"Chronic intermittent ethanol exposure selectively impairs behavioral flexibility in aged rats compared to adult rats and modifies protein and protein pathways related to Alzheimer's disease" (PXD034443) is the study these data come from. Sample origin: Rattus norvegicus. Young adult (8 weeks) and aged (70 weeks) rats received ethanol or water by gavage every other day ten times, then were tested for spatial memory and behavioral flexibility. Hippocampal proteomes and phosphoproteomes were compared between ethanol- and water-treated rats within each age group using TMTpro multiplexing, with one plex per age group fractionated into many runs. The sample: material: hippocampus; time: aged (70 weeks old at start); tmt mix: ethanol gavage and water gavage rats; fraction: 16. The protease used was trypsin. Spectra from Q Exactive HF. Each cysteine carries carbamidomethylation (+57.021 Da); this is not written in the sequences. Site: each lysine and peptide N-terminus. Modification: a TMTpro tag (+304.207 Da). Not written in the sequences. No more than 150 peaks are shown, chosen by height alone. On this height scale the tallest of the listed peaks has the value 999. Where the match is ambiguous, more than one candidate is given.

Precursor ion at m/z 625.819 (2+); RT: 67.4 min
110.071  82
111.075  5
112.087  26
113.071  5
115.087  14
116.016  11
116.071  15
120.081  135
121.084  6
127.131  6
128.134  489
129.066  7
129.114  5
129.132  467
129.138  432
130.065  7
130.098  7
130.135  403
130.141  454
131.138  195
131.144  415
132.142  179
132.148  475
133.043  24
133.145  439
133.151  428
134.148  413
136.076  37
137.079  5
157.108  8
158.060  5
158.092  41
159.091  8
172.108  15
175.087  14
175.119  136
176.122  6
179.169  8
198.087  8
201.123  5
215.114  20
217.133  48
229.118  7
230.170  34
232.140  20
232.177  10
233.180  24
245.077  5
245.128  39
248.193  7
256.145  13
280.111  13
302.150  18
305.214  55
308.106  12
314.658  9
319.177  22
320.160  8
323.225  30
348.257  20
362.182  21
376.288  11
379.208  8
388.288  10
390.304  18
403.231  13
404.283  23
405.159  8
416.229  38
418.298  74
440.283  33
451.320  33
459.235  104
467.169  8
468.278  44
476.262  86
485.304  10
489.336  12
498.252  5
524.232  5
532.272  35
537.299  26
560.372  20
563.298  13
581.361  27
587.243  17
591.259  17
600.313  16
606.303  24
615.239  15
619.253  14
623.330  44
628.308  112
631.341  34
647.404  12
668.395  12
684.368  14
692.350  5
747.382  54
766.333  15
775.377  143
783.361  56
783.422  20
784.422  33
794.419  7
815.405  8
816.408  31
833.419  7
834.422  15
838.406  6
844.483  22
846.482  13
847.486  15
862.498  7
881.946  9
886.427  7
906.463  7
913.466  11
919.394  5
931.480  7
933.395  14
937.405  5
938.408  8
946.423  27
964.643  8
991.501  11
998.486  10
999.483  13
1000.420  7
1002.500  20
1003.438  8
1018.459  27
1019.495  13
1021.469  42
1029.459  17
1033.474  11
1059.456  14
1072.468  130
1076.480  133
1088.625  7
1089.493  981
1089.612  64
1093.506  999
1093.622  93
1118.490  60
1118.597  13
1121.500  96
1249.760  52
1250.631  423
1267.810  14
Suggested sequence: YCFPFGR 98%
Modified residues: only the fixed ones; Chemical formula: C53[13C]7H84N12[15N]2O13S; Calculated mass: 1249.6239 Da; Share of listed intensity explained: 61%; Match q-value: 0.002; Observed mass: 1249.623 Da
Peak assignments:
reporter ion	128.134
reporter ion	132.148
reporter ion	129.132
reporter ion	130.141
reporter ion	133.145
reporter ion	129.138
reporter ion	133.151
p+	1250.631
reporter ion	131.144
reporter ion	134.148
reporter ion	130.135
reporter ion	131.138
reporter ion	132.142
b3+	775.377
y1+	175.119
immonium F	120.081
b2+	628.308
y4-NH3+	459.235
y4+	476.262
y6+	783.361
tag ion	305.214
a3+	747.382
y5+	623.330
b1+	468.278
y1-NH3+	158.092
immonium Y	136.076
a1+	440.283
immonium R-NH3	112.087
y5-NH3+	606.303
immonium C(cam)	133.043
y3-NH3+	362.182
y2+	232.140
y2-NH3+	215.114
int PFG	302.150
a2+	600.313
y6-NH3+	766.333
b5+	1019.495
a5+	991.501
int CFP	405.159
y3+	379.208
y1-H2O+	157.108
y1+ isotope	176.122
immonium F isotope	121.084
reporter ion	127.131
immonium R	129.114
immonium Y isotope	137.079